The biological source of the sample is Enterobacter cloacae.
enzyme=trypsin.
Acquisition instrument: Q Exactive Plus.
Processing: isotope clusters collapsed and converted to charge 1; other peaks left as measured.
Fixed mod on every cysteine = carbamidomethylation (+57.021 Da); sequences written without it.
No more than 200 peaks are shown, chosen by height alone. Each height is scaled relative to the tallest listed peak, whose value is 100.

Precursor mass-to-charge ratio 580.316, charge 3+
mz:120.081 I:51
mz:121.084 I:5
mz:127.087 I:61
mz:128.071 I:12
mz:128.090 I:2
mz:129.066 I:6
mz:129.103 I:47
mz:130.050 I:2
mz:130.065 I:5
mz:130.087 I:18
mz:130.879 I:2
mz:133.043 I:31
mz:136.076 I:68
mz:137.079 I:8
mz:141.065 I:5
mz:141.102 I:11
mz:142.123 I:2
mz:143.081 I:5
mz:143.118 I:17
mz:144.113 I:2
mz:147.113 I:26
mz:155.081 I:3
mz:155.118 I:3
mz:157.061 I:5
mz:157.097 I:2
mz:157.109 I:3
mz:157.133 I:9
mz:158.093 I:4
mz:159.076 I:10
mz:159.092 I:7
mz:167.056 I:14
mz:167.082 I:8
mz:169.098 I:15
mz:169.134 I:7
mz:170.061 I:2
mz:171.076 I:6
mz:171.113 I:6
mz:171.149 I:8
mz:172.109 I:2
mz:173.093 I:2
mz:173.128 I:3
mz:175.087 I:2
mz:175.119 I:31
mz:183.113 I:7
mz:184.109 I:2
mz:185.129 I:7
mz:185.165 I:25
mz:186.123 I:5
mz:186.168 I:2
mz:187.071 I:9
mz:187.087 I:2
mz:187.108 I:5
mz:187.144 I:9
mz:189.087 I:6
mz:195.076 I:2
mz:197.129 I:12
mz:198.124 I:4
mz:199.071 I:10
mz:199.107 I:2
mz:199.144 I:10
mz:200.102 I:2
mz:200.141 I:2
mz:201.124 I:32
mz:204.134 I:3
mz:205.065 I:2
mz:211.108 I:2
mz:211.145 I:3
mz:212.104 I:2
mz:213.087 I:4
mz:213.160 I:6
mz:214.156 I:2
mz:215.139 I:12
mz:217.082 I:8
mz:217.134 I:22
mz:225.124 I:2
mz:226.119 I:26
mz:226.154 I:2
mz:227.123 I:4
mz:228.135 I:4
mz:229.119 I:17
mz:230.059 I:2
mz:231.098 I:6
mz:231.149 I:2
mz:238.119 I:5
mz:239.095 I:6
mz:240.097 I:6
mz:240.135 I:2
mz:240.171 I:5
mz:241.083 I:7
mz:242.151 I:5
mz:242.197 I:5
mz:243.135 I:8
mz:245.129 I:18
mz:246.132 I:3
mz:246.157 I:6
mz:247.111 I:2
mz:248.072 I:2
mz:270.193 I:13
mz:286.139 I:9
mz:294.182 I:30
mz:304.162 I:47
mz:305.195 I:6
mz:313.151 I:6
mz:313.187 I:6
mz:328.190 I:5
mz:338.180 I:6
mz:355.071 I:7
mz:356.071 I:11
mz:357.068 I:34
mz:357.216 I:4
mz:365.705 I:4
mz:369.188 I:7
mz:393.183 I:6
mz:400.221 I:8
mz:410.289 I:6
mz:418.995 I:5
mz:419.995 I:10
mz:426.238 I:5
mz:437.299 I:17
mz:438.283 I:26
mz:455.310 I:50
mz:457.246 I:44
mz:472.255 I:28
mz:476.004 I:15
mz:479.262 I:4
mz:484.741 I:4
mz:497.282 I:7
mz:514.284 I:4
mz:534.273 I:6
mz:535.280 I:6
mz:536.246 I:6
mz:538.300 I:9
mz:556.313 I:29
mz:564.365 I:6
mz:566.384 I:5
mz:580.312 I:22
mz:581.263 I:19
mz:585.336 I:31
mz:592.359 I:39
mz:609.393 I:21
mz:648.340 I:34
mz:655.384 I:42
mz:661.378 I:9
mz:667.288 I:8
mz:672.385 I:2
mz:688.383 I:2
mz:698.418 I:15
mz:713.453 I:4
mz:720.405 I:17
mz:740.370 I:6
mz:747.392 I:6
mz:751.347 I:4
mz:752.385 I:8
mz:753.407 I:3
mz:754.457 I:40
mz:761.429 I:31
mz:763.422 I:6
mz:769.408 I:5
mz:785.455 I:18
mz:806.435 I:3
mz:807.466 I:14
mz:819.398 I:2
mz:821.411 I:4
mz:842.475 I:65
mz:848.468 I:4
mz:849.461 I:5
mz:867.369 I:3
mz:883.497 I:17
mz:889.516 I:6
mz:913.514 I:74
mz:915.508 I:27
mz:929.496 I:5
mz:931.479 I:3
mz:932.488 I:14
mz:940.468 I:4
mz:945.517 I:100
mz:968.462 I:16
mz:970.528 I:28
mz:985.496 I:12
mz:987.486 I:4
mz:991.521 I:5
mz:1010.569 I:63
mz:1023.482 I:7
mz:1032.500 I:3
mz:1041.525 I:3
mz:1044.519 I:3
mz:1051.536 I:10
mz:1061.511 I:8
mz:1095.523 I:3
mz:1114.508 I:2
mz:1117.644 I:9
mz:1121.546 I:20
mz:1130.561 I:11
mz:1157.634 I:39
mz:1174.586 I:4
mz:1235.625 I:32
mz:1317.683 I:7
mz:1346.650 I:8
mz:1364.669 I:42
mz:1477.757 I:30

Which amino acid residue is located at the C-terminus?
K (lysine).

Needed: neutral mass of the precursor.
1737.926 Da, i.e. (m/z − 1.00728) × 3.

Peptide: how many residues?
The peptide has 14 residues.

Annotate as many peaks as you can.
147.113 → y1+
294.182 → y2+
457.246 → y3+
556.313 → y4+
655.384 → y5+
328.190 → y5++
754.457 → y6+
883.497 → y7+
970.528 → y8+
1130.561 → y9+
270.193 → b2+
438.283 → b4+
609.393 → b5+
305.195 → b5++
769.408 → b6+
985.496 → b8+
129.103 → y1-H2O+
130.087 → y1-NH3+
538.300 → y4-H2O+
127.087 → b2-NH3++
175.119 → b3-H2O++
592.359 → b5-NH3+
752.385 → b6-NH3+
968.462 → b8-NH3+
484.741 → b8-NH3++
534.273 → b9-NH3++
242.197 → a2+
410.289 → a4+
120.081 → imm F
133.043 → imm C(cam)
136.076 → imm Y
121.084 → imm F 13C
137.079 → imm Y 13C

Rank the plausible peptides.
RLPAK[Carbamyl]CSEVVVYFK 90%

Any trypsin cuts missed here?
Missed cleavages: 1; C-terminal to R1.

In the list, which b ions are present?
b2, b4, b5, b6 and b8.

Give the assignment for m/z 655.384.
You are looking at y5+ at m/z 655.384, which corresponds to the last 5 residues (VVYFK), charge 1+.

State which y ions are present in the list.
y1, y2, y3, y4, y5, y6, y7, y8 and y9.